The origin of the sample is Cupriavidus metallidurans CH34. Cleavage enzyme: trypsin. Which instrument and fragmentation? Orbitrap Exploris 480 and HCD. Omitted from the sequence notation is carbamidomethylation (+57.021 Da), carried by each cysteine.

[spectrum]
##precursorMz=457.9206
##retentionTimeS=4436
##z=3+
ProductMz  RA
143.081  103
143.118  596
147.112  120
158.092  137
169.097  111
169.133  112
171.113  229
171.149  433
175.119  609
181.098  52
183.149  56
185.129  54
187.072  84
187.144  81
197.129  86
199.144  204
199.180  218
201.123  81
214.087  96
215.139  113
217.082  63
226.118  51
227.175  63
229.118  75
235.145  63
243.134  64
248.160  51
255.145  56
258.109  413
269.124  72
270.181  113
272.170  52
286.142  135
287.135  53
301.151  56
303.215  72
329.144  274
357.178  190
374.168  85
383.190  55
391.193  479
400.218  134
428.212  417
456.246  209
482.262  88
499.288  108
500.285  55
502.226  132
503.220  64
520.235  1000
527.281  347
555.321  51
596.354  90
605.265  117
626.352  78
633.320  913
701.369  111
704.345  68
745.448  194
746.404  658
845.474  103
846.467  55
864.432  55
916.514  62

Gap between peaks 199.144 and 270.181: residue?
gap=71.037; residue=alanine (A); residue mass=71.037

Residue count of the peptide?
The peptide is 13 residues long.

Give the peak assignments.
175.119 = y1, 391.193 = y3, 520.235 = y4, 633.320 = y5, 746.404 = y6, 845.474 = y7, 916.514 = y8, 199.144 = b2, 270.181 = b3, 456.246 = b5, 527.281 = b6, 626.352 = b7, 158.092 = y1-NH3, 287.135 = y2-NH3, 374.168 = y3-NH3, 502.226 = y4-H2O, 171.149 = a2, 499.288 = a6, 143.081 = int. AA, 143.118 = int. VA-CO, 171.113 = int. VA, 187.072 = int. AD, 199.180 = int. LI-CO, 215.139 = int. IE-CO, 217.082 = int. ES, 227.175 = int. LI, 243.134 = int. IE, 258.109 = int. AAD, 329.144 = int. AADA, 357.178 = int. VAAD

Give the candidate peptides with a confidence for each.
VVAADAVLIESER (99%)

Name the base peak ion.
The peak at m/z 520.235 belongs to y4, i.e. the last 4 residues (ESER), charge 1+.